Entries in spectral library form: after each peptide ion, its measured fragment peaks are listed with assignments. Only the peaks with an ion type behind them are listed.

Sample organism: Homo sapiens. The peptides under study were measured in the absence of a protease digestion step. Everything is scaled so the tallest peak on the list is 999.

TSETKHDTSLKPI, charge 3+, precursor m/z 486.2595
* 110.072 -> 184 immonium H
* 161.092 -> 233 a_2
* 171.076 -> 76 b_2-H2O
* 189.087 -> 178 b_2
* 211.144 -> 25 y_2-H2O
* 229.155 -> 999 y_2
* 300.118 -> 36 b_3-H2O
* 357.250 -> 44 y_3
* 480.591 -> 32 precursor-NH3 3+
* 658.411 -> 37 y_6
* 773.438 -> 26 y_7
* 799.356 -> 26 b_7
* 910.491 -> 45 y_8
* 1139.642 -> 44 y_10
* 1355.708 -> 66 y_12
ID confidence: 99%